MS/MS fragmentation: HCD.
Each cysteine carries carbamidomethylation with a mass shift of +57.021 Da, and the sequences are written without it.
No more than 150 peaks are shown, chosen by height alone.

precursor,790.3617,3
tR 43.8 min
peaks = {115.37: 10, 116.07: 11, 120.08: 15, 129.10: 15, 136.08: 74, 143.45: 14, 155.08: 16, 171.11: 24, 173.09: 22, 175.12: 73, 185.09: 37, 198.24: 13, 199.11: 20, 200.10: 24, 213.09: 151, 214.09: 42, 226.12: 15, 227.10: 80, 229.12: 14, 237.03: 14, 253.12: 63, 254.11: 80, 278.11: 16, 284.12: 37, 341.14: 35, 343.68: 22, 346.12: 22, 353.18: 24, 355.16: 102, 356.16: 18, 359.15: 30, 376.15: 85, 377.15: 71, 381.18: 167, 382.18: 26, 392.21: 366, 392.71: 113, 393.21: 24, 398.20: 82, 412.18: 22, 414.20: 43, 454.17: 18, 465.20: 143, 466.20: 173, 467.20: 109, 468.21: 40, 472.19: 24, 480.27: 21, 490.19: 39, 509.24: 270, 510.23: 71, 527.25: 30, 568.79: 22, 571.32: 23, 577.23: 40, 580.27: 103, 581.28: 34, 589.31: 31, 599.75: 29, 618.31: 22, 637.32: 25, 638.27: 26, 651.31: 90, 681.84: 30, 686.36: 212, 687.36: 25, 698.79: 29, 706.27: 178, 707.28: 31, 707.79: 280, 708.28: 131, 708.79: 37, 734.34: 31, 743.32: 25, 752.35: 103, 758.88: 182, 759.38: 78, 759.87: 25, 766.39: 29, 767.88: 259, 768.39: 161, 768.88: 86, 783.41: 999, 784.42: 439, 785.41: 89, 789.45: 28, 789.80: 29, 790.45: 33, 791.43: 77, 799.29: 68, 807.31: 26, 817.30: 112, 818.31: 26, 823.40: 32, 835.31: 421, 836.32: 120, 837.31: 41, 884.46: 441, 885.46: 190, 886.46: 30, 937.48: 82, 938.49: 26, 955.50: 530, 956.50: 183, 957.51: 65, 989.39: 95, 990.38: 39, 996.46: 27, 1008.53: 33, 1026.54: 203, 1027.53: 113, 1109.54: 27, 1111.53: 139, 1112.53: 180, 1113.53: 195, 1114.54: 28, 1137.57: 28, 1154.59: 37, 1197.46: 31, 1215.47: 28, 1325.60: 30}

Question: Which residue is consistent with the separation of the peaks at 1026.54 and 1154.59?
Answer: Delta = 128.05; match: glutamine (Q) (residue mass 128.06).

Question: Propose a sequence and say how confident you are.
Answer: PSSSMSEEPGPEQAATPPVWER
ID confidence: confident, 99%
Next best: none found

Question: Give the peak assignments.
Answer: int PG at 155.08 | int TP-CO at 171.11 | int AT at 173.09 | y1 at 175.12 | b2 at 185.09 | int TP at 199.11 | int QA at 200.10 | int EP at 227.10 | b3-H2O at 254.11 | int EPG at 284.12 | b4-H2O at 341.14 | y5++ at 343.68 | int SEE at 346.12 | int PEQ at 355.16 | int PEQ M+1 at 356.16 | b4 at 359.15 | int EPGP at 381.18 | int EPGP M+1 at 382.18 | y6++ at 392.21 | y6++ M+1 at 392.71 | y6++ M+2 at 393.21 | int GPEQ at 412.18 | b5-H2O at 472.19 | b5 at 490.19 | int PGPEQ at 509.24 | y10-H2O++ at 568.79 | b6 at 577.23 | int PGPEQA at 580.27 | int PGPEQA M+1 at 581.28 | y4 at 589.31 | y12-H2O++ at 681.84 | y5 at 686.36 | y5 M+1 at 687.36 | b7 at 706.27 | b7 M+1 at 707.28 | y14-H2O++ at 758.88 | y14-H2O++ M+1 at 759.38 | y6-NH3 at 766.39 | y14++ at 767.88 | y14++ M+1 at 768.39 | y6 at 783.41 | y6 M+1 at 784.42 | y6 M+2 at 785.41 | b8-H2O at 817.30 | b8-H2O M+1 at 818.31 | y15-H2O++ at 823.40 | b8 at 835.31 | b8 M+1 at 836.32 | y7 at 884.46 | y7 M+1 at 885.46 | y7 M+2 at 886.46 | y8-H2O at 937.48 | y8 at 955.50 | y8 M+1 at 956.50 | y8 M+2 at 957.51 | b10 at 989.39 | y9-H2O at 1008.53 | y9 at 1026.54 | y10-NH3 at 1137.57 | y10 at 1154.59 | b12-H2O at 1197.46 | b12 at 1215.47

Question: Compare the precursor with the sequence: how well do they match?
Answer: The calculated m/z equals 790.3620; accordingly, the error equals -0.4 ppm.

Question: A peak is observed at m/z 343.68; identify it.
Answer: m/z 343.68 represents y5++, namely the last 5 residues (PVWER), charge 2+.